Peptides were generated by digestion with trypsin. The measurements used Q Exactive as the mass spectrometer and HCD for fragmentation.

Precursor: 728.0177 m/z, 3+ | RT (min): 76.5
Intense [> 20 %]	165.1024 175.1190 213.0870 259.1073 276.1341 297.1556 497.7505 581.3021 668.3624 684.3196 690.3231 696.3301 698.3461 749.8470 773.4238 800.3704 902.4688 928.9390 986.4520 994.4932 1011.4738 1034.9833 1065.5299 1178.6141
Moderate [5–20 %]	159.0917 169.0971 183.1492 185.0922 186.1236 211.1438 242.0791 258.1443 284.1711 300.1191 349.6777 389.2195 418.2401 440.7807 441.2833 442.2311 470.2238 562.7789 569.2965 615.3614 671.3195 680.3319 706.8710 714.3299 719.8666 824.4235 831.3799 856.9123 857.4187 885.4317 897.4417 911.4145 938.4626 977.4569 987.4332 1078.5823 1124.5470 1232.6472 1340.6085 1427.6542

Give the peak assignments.
159.0917 = W immonium, 175.1190 = y(1), 183.1492 = a(2), 211.1438 = b(2), 258.1443 = internal-SGL, 300.1191 = internal-PDS, 418.2401 = y(4), 442.2311 = a(5), 470.2238 = b(5), 562.7789 = y(9)++, 581.3021 = y(5), 690.3231 = y(19)+++, 696.3301 = y(6), 714.3299 = y(12)++, 749.8470 = y(13)++, 800.3704 = y(14)++, 824.4235 = y(7), 856.9123 = y(15)++, 857.4187 = y(15)++ isotope, 885.4317 = y(16)++, 928.9390 = y(17)++, 938.4626 = y(8), 977.4569 = y(18)-H2O++, 986.4520 = y(18)++, 1034.9833 = y(19)++, 1124.5470 = y(9), 1340.6085 = y(11), 1427.6542 = y(12)

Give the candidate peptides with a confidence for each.
IPDSGLTASSEWNKDYTAAR, 0.99